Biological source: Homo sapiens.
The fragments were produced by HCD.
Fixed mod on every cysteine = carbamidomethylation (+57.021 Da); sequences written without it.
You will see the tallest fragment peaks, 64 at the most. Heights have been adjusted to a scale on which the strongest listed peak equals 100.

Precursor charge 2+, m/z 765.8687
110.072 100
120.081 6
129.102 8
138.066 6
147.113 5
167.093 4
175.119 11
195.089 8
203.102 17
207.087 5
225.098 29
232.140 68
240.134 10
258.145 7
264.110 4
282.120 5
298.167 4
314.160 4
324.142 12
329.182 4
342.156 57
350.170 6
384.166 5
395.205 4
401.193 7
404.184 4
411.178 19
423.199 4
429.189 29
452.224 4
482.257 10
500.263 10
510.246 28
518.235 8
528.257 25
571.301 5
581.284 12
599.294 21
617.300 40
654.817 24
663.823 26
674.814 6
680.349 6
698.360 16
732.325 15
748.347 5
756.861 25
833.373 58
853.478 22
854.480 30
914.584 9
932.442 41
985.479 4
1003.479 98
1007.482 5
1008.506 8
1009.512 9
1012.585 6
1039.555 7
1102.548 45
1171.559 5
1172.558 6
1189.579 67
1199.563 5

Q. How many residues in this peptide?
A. The peptide has 15 residues.

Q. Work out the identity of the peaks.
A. 110.072 imm. H, 1003.479 y10, 232.140 y2, 1189.579 y12, 833.373 y8, 342.156 b3, 1102.548 y11, 932.442 y9, 617.300 y6, 429.189 b4, 225.098 int. HS, 510.246 b5-H2O, 663.823 y13++, 756.861 precursor-H2O++, 528.257 b5, 654.817 y13-H2O++, 599.294 b6, 411.178 b4-H2O, 698.360 b7, 732.325 y7, 324.142 b3-H2O, 581.284 b6-H2O, 175.119 y1, 240.134 int. SVA-H2O, 500.263 a5, 518.235 y5, 195.089 int. GH, 401.193 a4, 258.145 int. SVA, 680.349 b7-H2O, 120.081 imm. F, 1172.558 y12-NH3, 1171.559 y12-H2O, 207.087 int. HS-H2O, 282.120 int. GHS, 571.301 a6, 314.160 a3, 395.205 int. HSVA, 167.093 int. GH-CO, 264.110 int. GHS-H2O, 404.184 y4

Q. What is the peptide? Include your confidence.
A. FGHSVAVTDVNGDGR
Match probability: 0.99

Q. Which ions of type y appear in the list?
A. y1, y2, y4, y5, y6, y7, y8, y9, y10, y11, y12 and y13.

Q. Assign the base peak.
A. You are looking at imm. H at m/z 110.072, which corresponds to the immonium ion of histidine.